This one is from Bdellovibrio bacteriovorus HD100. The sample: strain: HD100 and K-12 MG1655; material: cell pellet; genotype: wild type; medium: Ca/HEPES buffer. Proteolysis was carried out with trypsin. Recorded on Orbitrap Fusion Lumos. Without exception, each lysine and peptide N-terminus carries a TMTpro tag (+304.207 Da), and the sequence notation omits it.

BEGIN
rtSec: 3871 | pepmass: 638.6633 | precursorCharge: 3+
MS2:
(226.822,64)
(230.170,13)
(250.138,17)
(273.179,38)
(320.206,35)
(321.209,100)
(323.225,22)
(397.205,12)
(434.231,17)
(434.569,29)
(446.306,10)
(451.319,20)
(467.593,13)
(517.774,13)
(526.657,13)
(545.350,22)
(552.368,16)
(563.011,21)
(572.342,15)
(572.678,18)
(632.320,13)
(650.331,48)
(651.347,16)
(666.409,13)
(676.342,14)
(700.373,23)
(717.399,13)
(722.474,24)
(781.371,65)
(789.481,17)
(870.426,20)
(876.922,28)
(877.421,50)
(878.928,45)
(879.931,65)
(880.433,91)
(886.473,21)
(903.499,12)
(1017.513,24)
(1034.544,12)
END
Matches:
1. EESMVMSVGDTLRR, 99%
Mods: only the fixed ones; Molecular formula: C72[13C]7H137N21[15N]2O27S2; Precursor error: +0.5 ppm; Protein's organism: Bdellovibrio bacteriovorus; Observed mass: 1912.968 Da
Annotated peaks: 545.350 y4, 273.179 y4^2, 717.399 y6, 903.499 y8, 1034.544 y9, 517.774 y9^2, 676.342 y12^2, 650.331 b3, 781.371 b4, 880.433 b5, 870.426 b13^2, 700.373 y6-NH3, 886.473 y8-NH3, 1017.513 y9-NH3, 632.320 b3-H2O